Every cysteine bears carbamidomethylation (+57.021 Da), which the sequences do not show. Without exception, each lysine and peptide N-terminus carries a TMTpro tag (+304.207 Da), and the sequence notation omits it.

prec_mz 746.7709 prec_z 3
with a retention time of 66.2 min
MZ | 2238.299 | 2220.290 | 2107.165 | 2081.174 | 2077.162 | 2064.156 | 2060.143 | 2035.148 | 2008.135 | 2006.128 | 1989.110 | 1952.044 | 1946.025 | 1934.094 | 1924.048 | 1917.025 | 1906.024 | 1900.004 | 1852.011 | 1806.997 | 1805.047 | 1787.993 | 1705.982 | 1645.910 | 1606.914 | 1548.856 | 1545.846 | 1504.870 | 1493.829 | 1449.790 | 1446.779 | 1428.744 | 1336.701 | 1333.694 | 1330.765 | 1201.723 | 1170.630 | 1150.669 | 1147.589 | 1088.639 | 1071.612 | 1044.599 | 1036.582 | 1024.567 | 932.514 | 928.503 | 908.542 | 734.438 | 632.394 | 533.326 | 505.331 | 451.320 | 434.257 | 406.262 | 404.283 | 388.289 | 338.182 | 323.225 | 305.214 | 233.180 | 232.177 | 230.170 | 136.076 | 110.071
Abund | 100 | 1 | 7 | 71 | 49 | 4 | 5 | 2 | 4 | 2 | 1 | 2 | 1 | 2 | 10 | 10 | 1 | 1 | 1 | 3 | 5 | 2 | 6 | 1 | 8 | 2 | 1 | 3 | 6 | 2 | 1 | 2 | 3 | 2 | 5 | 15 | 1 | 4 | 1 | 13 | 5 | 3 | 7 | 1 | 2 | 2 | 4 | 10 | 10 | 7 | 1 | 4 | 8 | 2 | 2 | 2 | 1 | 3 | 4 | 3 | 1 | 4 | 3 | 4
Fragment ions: y1 +K 451.320, y4 +PGE 734.438, y7 +PTR 1088.639, y8 +I 1201.723, y9 +E 1330.765, y10 +Y 1493.829, y11 +L 1606.914, y12 +V 1705.982, y13 +V 1805.047, b1 +E 434.257, b2 +V 533.326, b3 +V 632.394, b5 +LY 908.542, b7 +EI 1150.669, b10 +PTR 1504.870, b13 +PGE 1787.993, y7-NH3 1071.612, a1 406.262, a2 505.331, parent 2238.299, immonium Y 136.076, whole tag 305.214
Potential peptides:
1. EVVLYEIPTRPGEK 99%
Modifications: only the fixed ones
Formula: C90[13C]14H170N20[15N]4O29
Calculated monoisotopic mass: 2237.2917 Da
Precursor error: -0.4 ppm
Cleavages seen: 9 of 13
Species: Rattus norvegicus
Residues whose order the peaks leave open: P8-R10, P11-E13

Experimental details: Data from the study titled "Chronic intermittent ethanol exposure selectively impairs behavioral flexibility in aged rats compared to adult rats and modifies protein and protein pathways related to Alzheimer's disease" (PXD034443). The analysed material came from Rattus norvegicus. The sample: material: hippocampus; time: aged (70 weeks old at start); tmt mix: ethanol gavage and water gavage rats; fraction: 2. Digestion of the proteins employed trypsin. MS/MS acquired on Q Exactive HF.